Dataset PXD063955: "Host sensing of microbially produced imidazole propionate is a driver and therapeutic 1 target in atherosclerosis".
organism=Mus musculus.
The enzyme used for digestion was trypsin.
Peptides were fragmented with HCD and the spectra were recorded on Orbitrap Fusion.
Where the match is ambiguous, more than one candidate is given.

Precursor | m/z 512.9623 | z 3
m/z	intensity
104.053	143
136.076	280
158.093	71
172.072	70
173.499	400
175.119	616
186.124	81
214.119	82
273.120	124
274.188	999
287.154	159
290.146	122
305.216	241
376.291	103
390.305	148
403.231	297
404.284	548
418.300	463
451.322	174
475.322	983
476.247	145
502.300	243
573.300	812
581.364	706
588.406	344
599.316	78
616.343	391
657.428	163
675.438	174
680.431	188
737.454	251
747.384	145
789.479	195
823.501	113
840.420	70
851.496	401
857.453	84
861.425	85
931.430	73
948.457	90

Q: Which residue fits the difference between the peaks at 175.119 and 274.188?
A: The spacing of 99.069 matches valine (V), whose residue mass is 99.068.

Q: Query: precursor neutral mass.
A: Evaluating 3 × (m/z − 1.00728) gives 1535.865 Da.

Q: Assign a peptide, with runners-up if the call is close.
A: (tmtpro)-IYVGNLPSDVR (99%)

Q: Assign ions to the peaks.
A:
- 274.19: y2
- 573.30: y5
- 581.36: b2
- 175.12: y1
- 418.30: b1
- 851.50: b5
- 136.08: imm. Y
- 737.45: b4
- 305.22: whole tag
- 680.43: b3
- 287.15: y5++
- 390.31: a1
- 476.25: y4
- 823.50: a5
- 857.45: y8
- 158.09: y1-NH3
- 840.42: y8-NH3
- 172.07: internal-GN
Likely also present: (tmtpro)-VALSNMNVIDR/3 at m/z 512.62, with y2 290.15, y3 403.23, b2 475.32, y4 502.30, b3 588.41, y5 616.34, b4 675.44, y6 747.38, b5 789.48, y7 861.43, y8 948.46